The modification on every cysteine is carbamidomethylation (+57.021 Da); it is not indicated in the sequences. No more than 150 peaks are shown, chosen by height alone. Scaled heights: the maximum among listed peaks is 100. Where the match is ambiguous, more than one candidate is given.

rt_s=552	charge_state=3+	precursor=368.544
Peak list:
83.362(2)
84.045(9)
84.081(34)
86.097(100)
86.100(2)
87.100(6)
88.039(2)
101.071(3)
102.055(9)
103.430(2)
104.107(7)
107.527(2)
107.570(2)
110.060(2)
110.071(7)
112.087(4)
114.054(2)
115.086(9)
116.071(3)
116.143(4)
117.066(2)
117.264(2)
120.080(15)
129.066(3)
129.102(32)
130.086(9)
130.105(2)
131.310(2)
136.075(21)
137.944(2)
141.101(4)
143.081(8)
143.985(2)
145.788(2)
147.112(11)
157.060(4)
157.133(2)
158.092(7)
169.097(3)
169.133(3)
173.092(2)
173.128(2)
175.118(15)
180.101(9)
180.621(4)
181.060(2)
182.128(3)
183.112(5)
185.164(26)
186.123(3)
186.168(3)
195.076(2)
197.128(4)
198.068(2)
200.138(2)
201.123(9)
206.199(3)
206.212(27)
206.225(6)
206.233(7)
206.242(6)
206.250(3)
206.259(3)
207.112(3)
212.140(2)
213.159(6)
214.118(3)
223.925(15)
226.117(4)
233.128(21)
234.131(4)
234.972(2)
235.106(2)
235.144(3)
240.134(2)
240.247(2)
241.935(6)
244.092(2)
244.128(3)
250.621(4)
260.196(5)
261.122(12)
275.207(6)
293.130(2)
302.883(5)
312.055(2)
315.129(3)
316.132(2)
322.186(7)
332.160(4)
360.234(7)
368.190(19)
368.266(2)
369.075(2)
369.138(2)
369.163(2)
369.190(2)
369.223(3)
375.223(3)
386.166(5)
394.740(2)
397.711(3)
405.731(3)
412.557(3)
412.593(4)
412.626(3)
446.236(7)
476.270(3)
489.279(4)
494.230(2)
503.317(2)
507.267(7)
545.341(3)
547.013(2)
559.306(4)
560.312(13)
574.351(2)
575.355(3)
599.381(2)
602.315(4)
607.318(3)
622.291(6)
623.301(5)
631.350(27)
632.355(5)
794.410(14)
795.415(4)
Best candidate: IVPYAAEGKR (confident)
Modifications: none; Formula: C50H82N14O14; Theoretical neutral mass: 1102.6135 Da; Explained intensity: 41%; Protein's organism: Mus musculus; Residues whose order the peaks leave open: I1-V2, G8-K9
Peak assignments:
86.10	immonium L/I
84.08	immonium K-NH3
631.35	y6
185.16	a2
136.08	immonium Y
175.12	y1
794.41	y7
560.31	y5
84.05	immonium E-H2O
102.06	immonium E
360.23	y3
158.09	y1-NH3
446.24	y8^2+
213.16	b2
87.10	immonium L/I isotope
632.36	y6 isotope
332.16	internal PYA
795.42	y7 isotope
489.28	y4
180.62	y3^2+
112.09	immonium R-NH3
186.17	a2 isotope
397.71	y7^2+

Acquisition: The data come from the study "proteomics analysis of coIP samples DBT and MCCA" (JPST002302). Organism of origin: Mus musculus. Conditions of this sample: treatment: anti-MCCA antibody pull-down. Protease used: trypsin. Peptides were fragmented with HCD and the spectra were recorded on Q Exactive.